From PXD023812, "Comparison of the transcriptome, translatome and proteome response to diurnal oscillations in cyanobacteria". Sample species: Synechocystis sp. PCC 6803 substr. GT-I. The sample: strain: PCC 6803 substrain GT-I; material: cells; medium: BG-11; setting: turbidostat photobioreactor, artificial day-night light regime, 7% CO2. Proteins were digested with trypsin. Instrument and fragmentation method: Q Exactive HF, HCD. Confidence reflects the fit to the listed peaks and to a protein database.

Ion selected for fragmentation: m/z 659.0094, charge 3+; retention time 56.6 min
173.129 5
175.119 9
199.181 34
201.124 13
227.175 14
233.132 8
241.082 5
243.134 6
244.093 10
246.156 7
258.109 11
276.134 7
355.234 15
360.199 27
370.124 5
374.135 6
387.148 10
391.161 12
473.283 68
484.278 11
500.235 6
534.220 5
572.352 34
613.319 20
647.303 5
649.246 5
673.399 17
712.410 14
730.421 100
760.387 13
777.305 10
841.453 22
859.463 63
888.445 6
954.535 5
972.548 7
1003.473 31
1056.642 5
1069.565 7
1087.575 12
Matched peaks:
175.119,y1
246.156,y2
360.199,y3
473.283,y4
572.352,y5
673.399,y6
730.421,y7
859.463,y8
972.548,y9
1087.575,y10
227.175,b2
355.234,b3
484.278,b4
613.319,b5
760.387,b6
888.445,b7
1003.473,b8
712.410,y7-H2O
841.453,y8-H2O
954.535,y9-H2O
1069.565,y10-H2O
199.181,a2
173.129,int. TV-CO
201.124,int. TV
243.134,int. LE
244.093,int. QD
258.109,int. QE
276.134,int. FQ
387.148,int. QEE
391.161,int. FQD
500.235,int. IQEE
534.220,int. QEEF
Candidate: IIQEEFQDLEGTVLNAR, secure, 99%
Mods: none; Elemental formula: C86H139N23O30; Precursor mass error: +0.3 ppm; Intensity explained: 93%; Cleavages seen: 15 of 16; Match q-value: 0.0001; From protein: Transcription termination/antitermination protein NusA (nusA, P72688); Position in protein: 142-158; Precursor neutral mass: 1974.006 Da; Residues the ladder does not order: none